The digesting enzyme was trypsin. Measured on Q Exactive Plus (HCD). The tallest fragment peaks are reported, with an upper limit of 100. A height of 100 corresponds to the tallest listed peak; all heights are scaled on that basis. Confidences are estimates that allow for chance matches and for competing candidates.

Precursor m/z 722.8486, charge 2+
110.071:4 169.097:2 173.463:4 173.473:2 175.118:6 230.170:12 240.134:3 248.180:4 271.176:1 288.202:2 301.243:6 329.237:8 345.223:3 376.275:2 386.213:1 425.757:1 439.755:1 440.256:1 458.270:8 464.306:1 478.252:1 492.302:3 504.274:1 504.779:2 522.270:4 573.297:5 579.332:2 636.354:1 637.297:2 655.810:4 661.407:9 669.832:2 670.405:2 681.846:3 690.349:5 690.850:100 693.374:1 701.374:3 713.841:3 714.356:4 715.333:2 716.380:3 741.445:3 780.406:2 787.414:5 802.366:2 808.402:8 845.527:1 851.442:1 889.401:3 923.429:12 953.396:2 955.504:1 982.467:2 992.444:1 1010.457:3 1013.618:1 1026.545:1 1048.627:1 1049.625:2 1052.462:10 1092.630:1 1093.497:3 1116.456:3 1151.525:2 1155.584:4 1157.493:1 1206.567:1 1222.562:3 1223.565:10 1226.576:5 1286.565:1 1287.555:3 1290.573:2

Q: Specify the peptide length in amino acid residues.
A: Residues: 11.

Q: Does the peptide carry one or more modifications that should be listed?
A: Yes. To report: a TMT 6/10/11-plex tag on the N-terminus and oxidation on M9.

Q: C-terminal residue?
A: R, arginine.

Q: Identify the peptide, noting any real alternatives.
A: [TMT6plex]-VYSGGDDSM[Oxidation]LR
Estimated confidence: 0.99

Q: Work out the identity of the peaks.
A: 175.118 is y1, 230.170 is whole tag, 271.176 is y2-NH3, 288.202 is y2, 301.243 is a1, 329.237 is b1, 458.270 is y4-CH4SO, 464.306 is a2, 492.302 is b2, 522.270 is y4, 573.297 is y5-CH4SO, 579.332 is b3, 636.354 is b4, 637.297 is y5, 690.850 is precursor-CH4SO(2+), 693.374 is b5, 713.841 is precursor-H2O(2+), 780.406 is a6, 802.366 is y8-CH4SO, 808.402 is b6, 889.401 is y9-CH4SO, 923.429 is b7, 953.396 is y9, 982.467 is a8, 992.444 is b8-H2O, 1010.457 is b8, 1052.462 is y10-CH4SO, 1093.497 is b9-CH4SO, 1116.456 is y10, 1157.493 is b9